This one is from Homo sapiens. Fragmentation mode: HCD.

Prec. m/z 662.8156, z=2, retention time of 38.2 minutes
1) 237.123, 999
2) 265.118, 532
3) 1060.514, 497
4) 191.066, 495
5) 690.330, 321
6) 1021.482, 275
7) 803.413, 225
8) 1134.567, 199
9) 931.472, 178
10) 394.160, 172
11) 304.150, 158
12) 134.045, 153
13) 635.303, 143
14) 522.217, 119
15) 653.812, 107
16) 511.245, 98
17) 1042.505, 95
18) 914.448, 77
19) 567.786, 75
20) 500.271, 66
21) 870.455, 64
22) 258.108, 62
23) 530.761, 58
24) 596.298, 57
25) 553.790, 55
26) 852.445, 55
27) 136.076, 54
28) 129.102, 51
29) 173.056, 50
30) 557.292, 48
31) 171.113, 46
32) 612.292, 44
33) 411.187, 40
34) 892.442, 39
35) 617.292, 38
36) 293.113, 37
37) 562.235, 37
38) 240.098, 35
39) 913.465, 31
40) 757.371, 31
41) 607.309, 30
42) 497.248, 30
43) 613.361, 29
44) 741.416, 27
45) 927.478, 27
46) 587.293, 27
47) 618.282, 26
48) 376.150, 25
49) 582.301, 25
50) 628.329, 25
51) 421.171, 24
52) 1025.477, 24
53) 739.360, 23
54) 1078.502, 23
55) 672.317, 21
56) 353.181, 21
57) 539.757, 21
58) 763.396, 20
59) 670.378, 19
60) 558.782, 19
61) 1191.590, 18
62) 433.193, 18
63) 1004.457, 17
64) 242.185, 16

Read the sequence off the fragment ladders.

The uncharged mass of the precursor at m/z 662.8156 (2+) is 1323.617 Da.

y series read C-terminus first; origin at water plus a proton (19.018):
y1 134.045: +115.027 = D
y2 191.066: +57.021 = G
y3 304.150: +113.084 = L/I
y4 433.193: +129.043 = E
y5 562.235: +129.042 = E
y6 690.330: +128.095 = K
y7 803.413: +113.083 = L/I
y8 931.472: +128.059 = Q
y9 1060.514: +129.042 = E
MH+ - last y ion: 264.11 = a gap consistent with T + Y

The b ladder begins at 1.007 (a proton) and is read from the N-terminus:
b2 265.118: +264.111 = a gap consistent with T + Y
b3 394.160: +129.042 = E
b4 522.217: +128.057 = Q
b5 635.303: +113.086 = L/I
b6 763.396: +128.093 = K
b7 892.442: +129.046 = E
b8 1021.482: +129.040 = E
b9 1134.567: +113.085 = L/I
b10 1191.590: +57.023 = G
What remains between the final b ion and the whole peptide (MH+, less water)? 115.02 = D

Result: <gap 264.111>EQLKEELGD, incomplete where a mass is shown. Read L as L or I.

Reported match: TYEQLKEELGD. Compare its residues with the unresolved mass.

Gap 264.111 -> TY (264.111)
The peptide's calculated mass is 1323.619 Da.

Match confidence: confident, 99%
Matched peaks:
134.045: y(1) +D
191.066: y(2) +G
304.150: y(3) +L
433.193: y(4) +E
562.235: y(5) +E
690.330: y(6) +K
803.413: y(7) +L
931.472: y(8) +Q
1060.514: y(9) +E
530.761: y(9)^2+
612.292: y(10)^2+ +Y
265.118: b(2) +TY
394.160: b(3) +E
522.217: b(4) +Q
635.303: b(5) +L
763.396: b(6) +K
892.442: b(7) +E
1021.482: b(8) +E
511.245: b(8)^2+
1134.567: b(9) +L
567.786: b(9)^2+
1191.590: b(10) +G
596.298: b(10)^2+
173.056: y(2)-H2O
672.317: y(6)-H2O
913.465: y(8)-H2O
914.448: y(8)-NH3
1042.505: y(9)-H2O
376.150: b(3)-H2O
617.292: b(5)-H2O
618.282: b(5)-NH3
1004.457: b(8)-NH3
558.782: b(9)-H2O^2+
587.293: b(10)-H2O^2+
237.123: a(2)
607.309: a(5)
653.812: parent-H2O^2+
171.113: int(LG)
240.098: int(EQ-H2O)
242.185: int(LK)
258.108: int(EQ)
293.113: int(YE)
421.171: int(YEQ)
500.271: int(LKEE)
136.076: imm Y